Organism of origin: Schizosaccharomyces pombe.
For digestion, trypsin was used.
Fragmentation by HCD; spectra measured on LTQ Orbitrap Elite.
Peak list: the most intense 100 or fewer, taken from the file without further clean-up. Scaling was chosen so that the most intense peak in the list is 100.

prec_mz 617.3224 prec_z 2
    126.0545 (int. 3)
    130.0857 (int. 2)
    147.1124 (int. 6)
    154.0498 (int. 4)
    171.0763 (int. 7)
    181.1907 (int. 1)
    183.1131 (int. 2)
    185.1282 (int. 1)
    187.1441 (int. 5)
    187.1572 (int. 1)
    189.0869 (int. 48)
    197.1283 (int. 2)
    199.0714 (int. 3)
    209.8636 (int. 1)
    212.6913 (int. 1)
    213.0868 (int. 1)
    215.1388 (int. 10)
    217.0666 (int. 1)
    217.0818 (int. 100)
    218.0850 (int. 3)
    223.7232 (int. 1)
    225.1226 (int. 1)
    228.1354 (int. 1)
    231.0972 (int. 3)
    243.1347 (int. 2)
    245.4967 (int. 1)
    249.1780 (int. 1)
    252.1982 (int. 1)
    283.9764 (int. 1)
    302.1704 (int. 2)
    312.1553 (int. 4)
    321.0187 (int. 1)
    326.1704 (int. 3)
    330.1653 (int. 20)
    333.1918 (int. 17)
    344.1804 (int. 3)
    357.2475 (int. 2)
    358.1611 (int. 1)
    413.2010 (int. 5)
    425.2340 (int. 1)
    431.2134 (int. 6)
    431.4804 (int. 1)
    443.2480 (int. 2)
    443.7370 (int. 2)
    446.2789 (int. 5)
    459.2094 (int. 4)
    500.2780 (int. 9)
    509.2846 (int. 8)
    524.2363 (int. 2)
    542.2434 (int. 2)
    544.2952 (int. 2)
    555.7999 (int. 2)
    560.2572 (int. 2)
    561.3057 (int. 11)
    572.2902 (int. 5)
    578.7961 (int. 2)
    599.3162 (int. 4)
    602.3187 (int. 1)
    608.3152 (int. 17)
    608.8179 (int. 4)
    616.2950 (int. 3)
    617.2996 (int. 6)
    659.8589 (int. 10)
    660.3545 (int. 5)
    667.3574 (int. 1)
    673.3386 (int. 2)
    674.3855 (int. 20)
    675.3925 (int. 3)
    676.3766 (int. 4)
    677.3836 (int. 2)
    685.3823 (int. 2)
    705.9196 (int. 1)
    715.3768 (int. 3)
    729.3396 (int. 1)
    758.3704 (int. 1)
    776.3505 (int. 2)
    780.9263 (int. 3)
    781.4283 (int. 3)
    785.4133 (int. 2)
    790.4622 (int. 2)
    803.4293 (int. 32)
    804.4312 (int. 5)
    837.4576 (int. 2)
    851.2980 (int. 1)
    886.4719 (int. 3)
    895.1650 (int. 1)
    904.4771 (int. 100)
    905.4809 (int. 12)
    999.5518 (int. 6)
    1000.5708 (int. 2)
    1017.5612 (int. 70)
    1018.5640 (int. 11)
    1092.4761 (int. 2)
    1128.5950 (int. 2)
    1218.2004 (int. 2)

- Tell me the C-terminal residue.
  K, that is, lysine.

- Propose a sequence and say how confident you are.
  * SELTELDIWK	0.99

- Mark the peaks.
  147.1124,y1
333.1918,y2
446.2789,y3
561.3057,y4
674.3855,y5
803.4293,y6
904.4771,y7
1017.5612,y8
509.2846,y8++
217.0818,b2
330.1653,b3
431.2134,b4
560.2572,b5
673.3386,b6
130.0857,y1-NH3
785.4133,y6-H2O
886.4719,y7-H2O
443.7370,y7-H2O++
999.5518,y8-H2O
500.2780,y8-H2O++
1128.5950,y9-H2O
199.0714,b2-H2O
312.1553,b3-H2O
413.2010,b4-H2O
542.2434,b5-H2O
189.0869,a2
302.1704,a3
608.3152,precursor-H2O++
187.1441,int LT-CO
197.1283,int LT-H2O
213.0868,int TE-H2O
215.1388,int LT
225.1226,int EL-H2O
231.0972,int TE
243.1347,int EL
326.1704,int ELT-H2O
344.1804,int ELT
358.1611,int ELD
459.2094,int TELD
218.0850,b2 isotope
608.8179,precursor-H2O++ isotope
675.3925,y5 isotope
804.4312,y6 isotope
905.4809,y7 isotope
1018.5640,y8 isotope

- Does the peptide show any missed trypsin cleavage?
  Zero.

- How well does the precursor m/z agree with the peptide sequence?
  The theoretical value, m/z 617.3217, yields a relative error of +1.1 ppm.